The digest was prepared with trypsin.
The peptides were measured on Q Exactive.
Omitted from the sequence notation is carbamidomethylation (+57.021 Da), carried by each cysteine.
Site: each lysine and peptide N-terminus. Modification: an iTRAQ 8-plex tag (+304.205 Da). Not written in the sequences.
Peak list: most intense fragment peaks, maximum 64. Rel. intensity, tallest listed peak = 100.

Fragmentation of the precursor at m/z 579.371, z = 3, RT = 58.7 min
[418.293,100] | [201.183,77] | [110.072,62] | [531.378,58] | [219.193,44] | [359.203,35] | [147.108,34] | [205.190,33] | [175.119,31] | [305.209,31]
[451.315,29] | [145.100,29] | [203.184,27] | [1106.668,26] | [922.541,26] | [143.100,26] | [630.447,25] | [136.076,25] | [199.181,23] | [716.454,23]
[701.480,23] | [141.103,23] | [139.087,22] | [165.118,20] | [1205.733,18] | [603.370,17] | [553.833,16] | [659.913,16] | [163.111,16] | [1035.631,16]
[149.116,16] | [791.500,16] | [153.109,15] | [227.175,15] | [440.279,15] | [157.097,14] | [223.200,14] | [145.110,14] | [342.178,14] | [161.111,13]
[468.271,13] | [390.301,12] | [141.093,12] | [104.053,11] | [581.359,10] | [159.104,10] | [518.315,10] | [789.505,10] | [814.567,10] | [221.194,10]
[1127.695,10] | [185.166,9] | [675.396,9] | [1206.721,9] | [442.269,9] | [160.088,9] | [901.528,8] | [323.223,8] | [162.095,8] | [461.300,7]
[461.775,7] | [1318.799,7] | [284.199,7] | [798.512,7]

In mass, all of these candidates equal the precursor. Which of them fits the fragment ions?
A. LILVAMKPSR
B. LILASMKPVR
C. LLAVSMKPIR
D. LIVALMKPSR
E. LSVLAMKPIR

Select D (LIVALMKPSR).

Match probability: 0.99
Assigned peaks: {"418.293": "b1", "531.378": "b2", "359.203": "y3", "175.119": "y1", "305.209": "tag ion", "1106.668": "y7", "922.541": "y5", "630.447": "b3", "701.480": "b4", "1205.733": "y8", "603.370": "y8++", "553.833": "y7++", "659.913": "y9++", "1035.631": "y6", "791.500": "y4", "440.279": "y9+++", "342.178": "y3-NH3", "390.301": "a1", "104.053": "M immonium", "518.315": "y6++", "814.567": "b5", "461.775": "y5++", "1318.799": "y9"}